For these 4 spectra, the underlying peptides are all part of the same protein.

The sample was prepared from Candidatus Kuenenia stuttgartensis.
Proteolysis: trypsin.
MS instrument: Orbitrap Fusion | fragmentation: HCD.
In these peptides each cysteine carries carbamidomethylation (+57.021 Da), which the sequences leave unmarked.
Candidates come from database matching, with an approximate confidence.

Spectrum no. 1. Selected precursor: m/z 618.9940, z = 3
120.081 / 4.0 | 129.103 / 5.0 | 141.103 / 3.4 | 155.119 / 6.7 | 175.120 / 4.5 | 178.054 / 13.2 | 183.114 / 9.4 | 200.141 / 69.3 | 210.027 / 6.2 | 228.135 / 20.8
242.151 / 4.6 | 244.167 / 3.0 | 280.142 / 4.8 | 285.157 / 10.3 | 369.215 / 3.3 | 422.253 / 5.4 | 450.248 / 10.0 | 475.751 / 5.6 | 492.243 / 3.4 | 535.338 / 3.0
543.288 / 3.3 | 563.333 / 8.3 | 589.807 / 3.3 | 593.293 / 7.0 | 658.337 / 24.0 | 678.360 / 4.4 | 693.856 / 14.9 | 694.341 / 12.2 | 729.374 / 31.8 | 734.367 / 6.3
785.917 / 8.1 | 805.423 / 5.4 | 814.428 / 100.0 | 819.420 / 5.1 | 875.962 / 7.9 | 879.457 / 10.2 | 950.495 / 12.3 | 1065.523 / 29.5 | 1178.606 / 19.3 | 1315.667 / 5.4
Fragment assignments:
  175.120 y1+ +R
  492.243 y4+ +TSE
  593.293 y5+ +T
  694.341 y6+ +T
  879.457 y8+ +GK
  950.495 y9+ +A
  475.751 y9++
  1065.523 y10+ +D
  1178.606 y11+ +I
  589.807 y11++
  1315.667 y12+ +H
  658.337 y12++
  693.856 y13++ +A
  729.374 y14++ +A
  785.917 y15++ +I
  814.428 y16++ +G
  543.288 y16+++
  228.135 b2+ +NI
  285.157 b3+ +G
  805.423 y16-H2O++
  200.141 a2+
  242.151 internal GIA
  280.142 internal AAH
Putative peptide: NIGIAAHIDAGKTTTSER 99%

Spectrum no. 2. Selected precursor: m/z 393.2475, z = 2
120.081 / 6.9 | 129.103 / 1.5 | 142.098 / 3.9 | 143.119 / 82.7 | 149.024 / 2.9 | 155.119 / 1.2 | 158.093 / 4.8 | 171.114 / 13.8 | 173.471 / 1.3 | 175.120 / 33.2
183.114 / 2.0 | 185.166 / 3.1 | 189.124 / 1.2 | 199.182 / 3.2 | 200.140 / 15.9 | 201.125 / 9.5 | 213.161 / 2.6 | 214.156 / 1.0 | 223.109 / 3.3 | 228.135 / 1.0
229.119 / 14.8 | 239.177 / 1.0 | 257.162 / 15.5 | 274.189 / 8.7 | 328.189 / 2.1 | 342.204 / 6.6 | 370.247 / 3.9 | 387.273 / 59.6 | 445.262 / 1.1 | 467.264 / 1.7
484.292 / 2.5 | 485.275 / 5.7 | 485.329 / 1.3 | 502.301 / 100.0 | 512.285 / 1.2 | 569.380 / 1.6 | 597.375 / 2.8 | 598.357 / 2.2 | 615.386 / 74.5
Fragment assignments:
  175.120 y1+ +R
  274.189 y2+ +V
  387.273 y3+ +I
  502.301 y4+ +D
  615.386 y5+ +I
  171.114 b2+ +GL
  158.093 y1-NH3+
  257.162 y2-NH3+
  370.247 y3-NH3+
  484.292 y4-H2O+
  485.275 y4-NH3+
  597.375 y5-H2O+
  598.357 y5-NH3+
  143.119 a2+
  185.166 internal IV-CO
  201.125 internal ID-CO
  213.161 internal IV
  229.119 internal ID
  328.189 internal DIV
  342.204 internal LID
Putative peptide: GLIDIVR 99%

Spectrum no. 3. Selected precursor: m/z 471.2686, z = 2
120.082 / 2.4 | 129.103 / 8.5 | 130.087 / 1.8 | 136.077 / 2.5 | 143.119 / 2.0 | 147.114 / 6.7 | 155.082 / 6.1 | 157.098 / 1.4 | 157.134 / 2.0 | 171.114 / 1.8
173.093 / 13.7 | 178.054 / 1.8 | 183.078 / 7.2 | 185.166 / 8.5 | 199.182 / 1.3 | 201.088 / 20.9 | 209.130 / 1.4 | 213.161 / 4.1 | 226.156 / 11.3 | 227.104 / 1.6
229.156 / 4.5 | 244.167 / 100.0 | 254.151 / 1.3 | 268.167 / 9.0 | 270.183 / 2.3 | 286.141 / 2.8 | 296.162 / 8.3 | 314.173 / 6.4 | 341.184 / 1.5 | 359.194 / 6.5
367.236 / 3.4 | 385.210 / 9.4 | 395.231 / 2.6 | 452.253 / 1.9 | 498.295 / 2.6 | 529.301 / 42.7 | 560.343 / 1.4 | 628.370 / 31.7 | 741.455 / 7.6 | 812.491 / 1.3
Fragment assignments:
  147.114 y1+ +K
  244.167 y2+ +P
  359.194 y3+ +D
  529.301 y5+ +GI
  628.370 y6+ +V
  741.455 y7+ +I
  812.491 y8+ +A
  201.088 b2+ +EA
  314.173 b3+ +I
  129.103 y1-H2O+
  130.087 y1-NH3+
  226.156 y2-H2O+
  341.184 y3-H2O+
  183.078 b2-H2O+
  296.162 b3-H2O+
  395.231 b4-H2O+
  452.253 b5-H2O+
  173.093 a2+
  143.119 internal GI-CO
  157.098 internal VG
  171.114 internal GI
  185.166 internal IV-CO
  213.161 internal IV
  270.183 internal IVG
  286.141 internal GID
  385.210 internal VGID
Putative peptide: EAIVGIDPK 99%

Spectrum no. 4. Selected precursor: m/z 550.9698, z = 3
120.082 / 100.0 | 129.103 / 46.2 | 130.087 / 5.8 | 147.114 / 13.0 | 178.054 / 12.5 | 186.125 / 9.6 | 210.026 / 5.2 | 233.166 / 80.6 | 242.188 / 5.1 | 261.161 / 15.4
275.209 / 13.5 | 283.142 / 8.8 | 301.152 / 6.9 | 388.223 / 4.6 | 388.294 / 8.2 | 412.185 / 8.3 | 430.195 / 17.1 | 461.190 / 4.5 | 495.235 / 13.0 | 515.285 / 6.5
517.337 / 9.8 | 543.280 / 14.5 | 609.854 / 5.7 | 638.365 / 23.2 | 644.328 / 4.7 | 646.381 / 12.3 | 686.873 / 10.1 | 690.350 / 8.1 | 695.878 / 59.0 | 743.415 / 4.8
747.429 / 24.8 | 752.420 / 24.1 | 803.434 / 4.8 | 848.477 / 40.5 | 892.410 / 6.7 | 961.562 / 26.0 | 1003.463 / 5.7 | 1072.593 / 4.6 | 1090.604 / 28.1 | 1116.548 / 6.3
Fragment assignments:
  147.114 y1+ +K
  275.209 y2+ +K
  388.294 y3+ +I
  517.337 y4+ +E
  646.381 y5+ +E
  747.429 y6+ +T
  848.477 y7+ +T
  961.562 y8+ +I
  1090.604 y9+ +E
  609.854 y10++ +K
  638.365 y11++ +G
  695.878 y12++ +D
  752.420 y13++ +L
  261.161 b2+ +FL
  690.350 b6+
  803.434 b7+ +I
  129.103 y1-H2O+
  130.087 y1-NH3+
  1072.593 y9-H2O+
  686.873 y12-H2O++
  743.415 y13-H2O++
  233.166 a2+
  186.125 internal GK
  242.188 internal IK
  301.152 internal DGK
  430.195 internal DGKE
  461.190 internal TTEE
  120.082 imm(F)
Putative peptide: FLDGKEITTEEIKK 99%

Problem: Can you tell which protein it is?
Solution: Elongation factor G (fusA, Q1Q141, Kuenenia stuttgartiensis).

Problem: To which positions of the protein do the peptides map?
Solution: NIGIAAHIDAGKTTTSER (8-25), GLIDIVR (170-176), FLDGKEITTEEIKK (228-241), EAIVGIDPK (284-292).

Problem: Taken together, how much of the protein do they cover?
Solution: Together they cover 48 out of 685 residues (7%).